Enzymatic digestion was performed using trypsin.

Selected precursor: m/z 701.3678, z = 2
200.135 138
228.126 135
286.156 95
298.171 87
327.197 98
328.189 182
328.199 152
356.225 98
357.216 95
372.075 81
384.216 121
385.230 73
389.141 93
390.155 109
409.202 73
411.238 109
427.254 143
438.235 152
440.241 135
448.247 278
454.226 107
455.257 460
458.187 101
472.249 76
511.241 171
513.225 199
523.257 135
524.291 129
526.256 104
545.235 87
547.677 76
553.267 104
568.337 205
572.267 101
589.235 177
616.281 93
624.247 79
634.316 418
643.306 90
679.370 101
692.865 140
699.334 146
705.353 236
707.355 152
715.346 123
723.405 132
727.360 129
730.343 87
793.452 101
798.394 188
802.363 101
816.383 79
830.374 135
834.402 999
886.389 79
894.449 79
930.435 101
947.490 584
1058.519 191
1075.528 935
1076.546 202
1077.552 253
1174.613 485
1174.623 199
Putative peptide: [Carbamidomethyl]-GLVGAIEAADAMVK (low)
Matched peaks:
834.402 → y8
1075.528 → y11
947.490 → y9
1174.613 → y12
455.257 → b5
634.316 → y6
448.247 → y4
705.353 → y7
568.337 → b6
1058.519 → y11-NH3
692.865 → precursor-NH3++
200.135 → a2
384.216 → b4
679.370 → b7-H2O
930.435 → y9-NH3
327.197 → b3
356.225 → a4
816.383 → y8-H2O